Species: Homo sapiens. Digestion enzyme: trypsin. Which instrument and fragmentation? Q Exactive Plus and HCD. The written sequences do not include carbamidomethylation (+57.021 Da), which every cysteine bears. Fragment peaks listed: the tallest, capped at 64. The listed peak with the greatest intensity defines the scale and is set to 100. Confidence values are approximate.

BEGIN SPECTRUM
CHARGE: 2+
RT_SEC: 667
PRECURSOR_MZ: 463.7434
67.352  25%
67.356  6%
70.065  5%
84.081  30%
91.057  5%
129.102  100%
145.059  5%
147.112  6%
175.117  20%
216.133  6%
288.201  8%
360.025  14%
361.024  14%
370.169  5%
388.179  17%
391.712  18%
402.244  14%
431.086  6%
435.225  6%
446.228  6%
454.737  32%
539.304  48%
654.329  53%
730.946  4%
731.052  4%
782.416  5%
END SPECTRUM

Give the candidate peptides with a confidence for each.
GSKDHNIR, 99%

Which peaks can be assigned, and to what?
84.081 → imm. K-NH3
145.059 → b2+
175.117 → y1+
216.133 → int. SK
288.201 → y2+
370.169 → b4-H2O+
388.179 → b4+
391.712 → y6++
402.244 → y3+
435.225 → y7++
454.737 → parent-H2O++
539.304 → y4+
654.329 → y5+
782.416 → y6+

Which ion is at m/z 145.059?
The identity of the m/z 145.059 peak is b2+: the first 2 residues (GS), charge 1+.

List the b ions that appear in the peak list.
b2 and b4.